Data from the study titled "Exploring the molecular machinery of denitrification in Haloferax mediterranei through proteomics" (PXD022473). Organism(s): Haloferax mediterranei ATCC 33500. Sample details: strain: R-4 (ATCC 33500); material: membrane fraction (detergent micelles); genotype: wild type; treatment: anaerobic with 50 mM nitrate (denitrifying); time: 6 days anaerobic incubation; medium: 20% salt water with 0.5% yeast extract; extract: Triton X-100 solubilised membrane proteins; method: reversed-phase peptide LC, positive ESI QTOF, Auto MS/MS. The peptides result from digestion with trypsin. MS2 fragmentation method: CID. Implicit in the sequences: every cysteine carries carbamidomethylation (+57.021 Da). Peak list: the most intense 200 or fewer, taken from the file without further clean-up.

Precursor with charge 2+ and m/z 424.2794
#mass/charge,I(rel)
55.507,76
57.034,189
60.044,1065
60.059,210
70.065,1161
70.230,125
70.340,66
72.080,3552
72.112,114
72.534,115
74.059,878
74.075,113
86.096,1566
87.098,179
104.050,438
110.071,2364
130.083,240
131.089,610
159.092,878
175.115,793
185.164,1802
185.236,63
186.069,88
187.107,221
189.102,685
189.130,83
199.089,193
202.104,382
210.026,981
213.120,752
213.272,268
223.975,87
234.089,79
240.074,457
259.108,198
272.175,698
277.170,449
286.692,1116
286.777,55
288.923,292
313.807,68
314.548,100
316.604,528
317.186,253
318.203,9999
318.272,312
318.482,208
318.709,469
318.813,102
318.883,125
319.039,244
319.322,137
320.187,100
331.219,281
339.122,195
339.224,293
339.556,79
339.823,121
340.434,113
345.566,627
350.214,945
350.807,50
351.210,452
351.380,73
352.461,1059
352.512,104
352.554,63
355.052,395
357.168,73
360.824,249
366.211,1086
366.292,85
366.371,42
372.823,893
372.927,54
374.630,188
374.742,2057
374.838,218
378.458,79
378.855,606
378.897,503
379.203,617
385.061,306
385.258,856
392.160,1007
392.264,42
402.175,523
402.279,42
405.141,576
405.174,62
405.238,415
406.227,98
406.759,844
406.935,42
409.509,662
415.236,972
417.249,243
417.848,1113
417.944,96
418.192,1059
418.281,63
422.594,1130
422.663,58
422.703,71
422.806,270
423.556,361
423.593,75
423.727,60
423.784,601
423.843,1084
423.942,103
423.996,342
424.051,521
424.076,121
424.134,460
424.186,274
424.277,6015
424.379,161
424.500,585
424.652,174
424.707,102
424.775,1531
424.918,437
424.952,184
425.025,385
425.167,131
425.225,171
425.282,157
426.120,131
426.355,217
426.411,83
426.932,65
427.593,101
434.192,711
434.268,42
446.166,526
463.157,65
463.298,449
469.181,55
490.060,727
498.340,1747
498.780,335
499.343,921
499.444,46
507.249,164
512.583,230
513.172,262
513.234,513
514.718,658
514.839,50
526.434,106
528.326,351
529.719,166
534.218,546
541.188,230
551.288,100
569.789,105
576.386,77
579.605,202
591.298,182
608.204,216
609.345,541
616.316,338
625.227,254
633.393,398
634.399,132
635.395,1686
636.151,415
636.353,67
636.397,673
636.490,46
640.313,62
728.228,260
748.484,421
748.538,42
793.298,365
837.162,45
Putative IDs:
1. VIHLLPR - very high
Modified residues: none; Monoisotopic mass: 846.5440 Da; Share of listed intensity explained: 42%; Backbone bonds with an ion: 5 of 6; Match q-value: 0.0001; Measured neutral mass: 846.544 Da; Stretches of unproven order: P6-R7
Peak identities: y5++ at 318.203, precursor++ at 424.277, Imm-V at 72.080, Imm-H at 110.071, y6++ at 374.742, a2 at 185.164, y4 at 498.340, y5 at 635.395, Imm-L/I at 86.096, Imm-P at 70.065, b3 at 350.214, y4 iso1 at 499.343, y3 at 385.258, y2 at 272.175, y5 iso1 at 636.397, b4 at 463.298, y6 at 748.484, Imm-L/I iso1 at 87.098, b5 at 576.386